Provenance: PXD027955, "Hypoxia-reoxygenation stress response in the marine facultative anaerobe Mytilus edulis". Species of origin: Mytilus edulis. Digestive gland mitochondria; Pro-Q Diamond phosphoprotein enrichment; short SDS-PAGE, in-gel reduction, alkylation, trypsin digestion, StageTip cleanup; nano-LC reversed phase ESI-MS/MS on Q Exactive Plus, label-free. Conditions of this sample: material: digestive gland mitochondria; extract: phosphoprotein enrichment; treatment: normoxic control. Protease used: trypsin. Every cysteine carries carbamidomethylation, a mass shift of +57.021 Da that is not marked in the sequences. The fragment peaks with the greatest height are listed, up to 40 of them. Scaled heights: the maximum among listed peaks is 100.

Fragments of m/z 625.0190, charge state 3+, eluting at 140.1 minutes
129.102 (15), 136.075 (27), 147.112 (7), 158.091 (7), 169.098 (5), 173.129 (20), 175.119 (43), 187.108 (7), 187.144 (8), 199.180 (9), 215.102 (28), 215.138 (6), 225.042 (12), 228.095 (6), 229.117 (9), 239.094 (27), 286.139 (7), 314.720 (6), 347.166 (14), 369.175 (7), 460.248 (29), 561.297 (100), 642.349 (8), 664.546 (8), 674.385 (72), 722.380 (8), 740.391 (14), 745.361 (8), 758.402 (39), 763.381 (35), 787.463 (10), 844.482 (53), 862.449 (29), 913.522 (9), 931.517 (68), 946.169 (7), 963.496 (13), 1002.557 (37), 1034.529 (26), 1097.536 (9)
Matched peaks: 158.09 [y1-NH3] | 169.10 [internal-VS-H2O] | 175.12 [y1] | 187.11 [internal-VS] | 187.14 [internal-LT-CO] | 215.14 [internal-LT] | 229.12 [internal-DL] | 286.14 [internal-IGD] | 347.17 [y3] | 460.25 [y4] | 561.30 [y5] | 674.39 [y6] | 740.39 [b8-H2O] | 758.40 [b8] | 787.46 [y7] | 844.48 [y8] | 931.52 [y9] | 1002.56 [y10]
Candidate peptides:
1. AGKDLVSSLASGLLTIGDR [firm, 99%]
Backbone bonds with an ion: 10 of 18
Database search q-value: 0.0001
Organism: Mytilus edulis
Stretches of unproven order: A1-S8, G17-D18